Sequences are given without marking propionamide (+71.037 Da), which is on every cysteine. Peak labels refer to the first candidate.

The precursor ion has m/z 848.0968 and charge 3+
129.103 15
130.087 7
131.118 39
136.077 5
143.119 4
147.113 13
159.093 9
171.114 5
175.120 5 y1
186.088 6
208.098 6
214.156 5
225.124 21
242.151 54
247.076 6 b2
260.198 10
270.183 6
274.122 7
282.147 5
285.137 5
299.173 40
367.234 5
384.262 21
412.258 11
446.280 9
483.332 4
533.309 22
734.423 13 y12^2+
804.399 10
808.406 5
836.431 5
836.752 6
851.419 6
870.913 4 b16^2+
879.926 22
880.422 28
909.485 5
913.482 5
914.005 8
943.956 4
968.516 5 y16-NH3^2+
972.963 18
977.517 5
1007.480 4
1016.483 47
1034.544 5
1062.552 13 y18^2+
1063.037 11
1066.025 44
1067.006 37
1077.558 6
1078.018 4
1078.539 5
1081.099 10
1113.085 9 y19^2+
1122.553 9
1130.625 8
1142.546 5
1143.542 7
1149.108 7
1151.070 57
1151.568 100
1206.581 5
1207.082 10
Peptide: DMATGNQEEVPLDRLAEEIKQR - 90%
Mods: none; Monoisotopic mass: 2541.2493 Da; Precursor error: +7.6 ppm; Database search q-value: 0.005; Measured neutral mass: 2541.269 Da; Stretches of unproven order: D1-M2, G5-V10, P11-A16, E17-Q21

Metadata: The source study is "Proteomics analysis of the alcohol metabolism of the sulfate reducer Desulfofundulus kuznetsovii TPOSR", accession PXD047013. Taxonomy: Desulfofundulus sp. TPOSR. Proteins were subjected to digestion with trypsin. Peptides were fragmented with HCD and the spectra were recorded on Orbitrap Exploris 480.